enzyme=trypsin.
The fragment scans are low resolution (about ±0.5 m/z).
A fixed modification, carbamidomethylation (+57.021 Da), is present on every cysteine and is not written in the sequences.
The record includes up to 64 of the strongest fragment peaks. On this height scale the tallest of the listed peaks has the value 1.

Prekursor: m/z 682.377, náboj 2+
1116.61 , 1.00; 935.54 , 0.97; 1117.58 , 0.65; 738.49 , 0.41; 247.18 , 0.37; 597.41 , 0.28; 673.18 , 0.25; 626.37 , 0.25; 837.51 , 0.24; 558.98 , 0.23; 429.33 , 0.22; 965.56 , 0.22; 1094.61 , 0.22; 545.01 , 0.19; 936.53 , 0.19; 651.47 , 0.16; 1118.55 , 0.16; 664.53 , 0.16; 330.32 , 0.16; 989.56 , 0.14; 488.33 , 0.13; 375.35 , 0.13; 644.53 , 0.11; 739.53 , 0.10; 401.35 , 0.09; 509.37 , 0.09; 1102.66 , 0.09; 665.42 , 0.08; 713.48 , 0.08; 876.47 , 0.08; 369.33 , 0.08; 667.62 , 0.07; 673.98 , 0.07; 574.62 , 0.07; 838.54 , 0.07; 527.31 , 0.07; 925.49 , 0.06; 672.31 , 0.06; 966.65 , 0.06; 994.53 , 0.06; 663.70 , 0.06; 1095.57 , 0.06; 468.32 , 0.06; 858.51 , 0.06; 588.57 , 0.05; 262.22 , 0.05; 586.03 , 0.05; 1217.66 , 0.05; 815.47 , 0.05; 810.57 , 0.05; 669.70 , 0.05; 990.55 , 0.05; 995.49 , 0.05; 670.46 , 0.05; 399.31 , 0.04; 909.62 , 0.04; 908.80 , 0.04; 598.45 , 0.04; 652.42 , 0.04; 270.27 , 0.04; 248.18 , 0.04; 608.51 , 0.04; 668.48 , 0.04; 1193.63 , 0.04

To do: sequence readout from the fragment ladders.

The precursor appears at m/z 682.377 with charge 2+; its neutral mass is 1362.739 Da.

y ladder (C-terminus first), start = water + proton (19.018):
y2 262.22: +243.20 = a gap consistent with D + K/Q, or E + N, or G + W, or R + S
y3 375.35: +113.13 = L/I
y4 488.33: +112.98 = L/I
y5 651.47: +163.14 = Y
y6 738.49: +87.02 = S
y7 837.51: +99.02 = V
y8 965.56: +128.05 = K/Q
y9 1094.61: +129.05 = E
y10 1193.63: +99.02 = V
MH+ minus the last y ion: 170.12 = a gap consistent with A + V, or G + L/I

We read the b series from the N-terminus, starting from a proton (1.007):
b(n) 270.27: +269.26 = a gap consistent with L/I + R
b(n) 399.31: +129.04 = E
b(n) 527.31: +128.00 = K/Q
b(n) 626.37: +99.06 = V
b(n) 713.48: +87.11 = S
b(n) 876.47: +162.99 = Y
b(n) 989.56: +113.09 = L/I
b(n) 1102.66: +113.10 = L/I
b(n) 1217.66: +115.00 = D
Taking water and the last b ion from MH+ leaves 128.08 = K/Q

These singly charged ions give only part of the sequence: {170.12}VE(K/Q)VSYLLD(K/Q). Read L as L or I.

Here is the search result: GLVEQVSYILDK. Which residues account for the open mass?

170.12 Da is GL, whose residues add up to 170.106.
The whole peptide comes to 1362.739 Da, against 1362.739 measured.

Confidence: 0.99
Peak assignments: 262.22 y2; 270.27 b3; 375.35 y3; 399.31 b4; 488.33 y4; 509.37 b5-H2O; 527.31 b5; 597.41 y10^2; 608.51 b6-H2O; 626.37 b6; 651.47 y5; 652.42 y5+i; 673.18 precursor-H2O^2; 713.48 b7; 738.49 y6; 739.53 y6+i; 837.51 y7; 838.54 y7+i; 858.51 b8-H2O; 876.47 b8; 965.56 y8; 966.65 y8+i; 989.56 b9; 990.55 b9+i; 1094.61 y9; 1095.57 y9+i; 1102.66 b10; 1193.63 y10; 1217.66 b11